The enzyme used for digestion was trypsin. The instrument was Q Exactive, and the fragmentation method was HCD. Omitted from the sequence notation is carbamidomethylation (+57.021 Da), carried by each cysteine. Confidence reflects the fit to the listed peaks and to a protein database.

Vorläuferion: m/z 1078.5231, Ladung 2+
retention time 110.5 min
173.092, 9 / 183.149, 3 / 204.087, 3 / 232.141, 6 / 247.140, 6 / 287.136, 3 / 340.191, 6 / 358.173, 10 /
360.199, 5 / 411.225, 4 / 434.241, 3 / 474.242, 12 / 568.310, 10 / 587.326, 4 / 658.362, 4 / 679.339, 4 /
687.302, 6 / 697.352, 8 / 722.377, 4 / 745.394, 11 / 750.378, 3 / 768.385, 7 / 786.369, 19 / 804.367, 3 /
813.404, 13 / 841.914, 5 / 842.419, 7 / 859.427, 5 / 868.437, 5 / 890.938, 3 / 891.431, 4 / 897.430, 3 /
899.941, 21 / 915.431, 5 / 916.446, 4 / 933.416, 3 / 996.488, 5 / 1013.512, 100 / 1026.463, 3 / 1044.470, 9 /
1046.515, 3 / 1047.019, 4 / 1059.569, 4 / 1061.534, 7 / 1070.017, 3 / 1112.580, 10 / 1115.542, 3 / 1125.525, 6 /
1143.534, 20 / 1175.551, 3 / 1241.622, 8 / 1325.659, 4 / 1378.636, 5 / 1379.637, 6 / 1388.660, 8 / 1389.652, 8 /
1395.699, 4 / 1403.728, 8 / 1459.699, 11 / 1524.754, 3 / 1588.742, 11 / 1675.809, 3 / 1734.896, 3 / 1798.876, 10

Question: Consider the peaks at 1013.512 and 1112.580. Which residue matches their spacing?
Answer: gap=99.068; residue=valine (V); residue mass=99.068

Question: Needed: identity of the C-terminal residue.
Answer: Arginine [R].

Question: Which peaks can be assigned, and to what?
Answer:
232.141,y2
360.199,y3
474.242,y4
587.326,y5
658.362,y6
745.394,y7
1013.512,y10
1112.580,y11
1241.622,y12
1388.660,y13
1459.699,y14
1588.742,y15
1798.876,y17
899.941,y17++
173.092,b2
358.173,b4
568.310,b6
697.352,b7
768.385,b8
915.431,b9
1044.470,b10
1143.534,b11
842.419,y8-NH3
996.488,y10-NH3
1395.699,y14-CH4SO
890.938,y17-H2O++
891.431,y17-NH3++
679.339,b7-H2O
750.378,b8-H2O
1026.463,b10-H2O
1125.525,b11-H2O
1115.542,a11
1070.017,p-NH3++
287.136,int TGQ
411.225,int PIEA
687.302,int PIEAM[Oxidation]E
1389.652,y13 isotope

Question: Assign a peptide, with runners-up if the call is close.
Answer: ATGQPIEAM[Oxidation]EVPGNSAINQGR
Confidence in the match: 99%

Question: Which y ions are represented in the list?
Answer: y2, y3, y4, y5, y6, y7, y10, y11, y12, y13, y14, y15 and y17.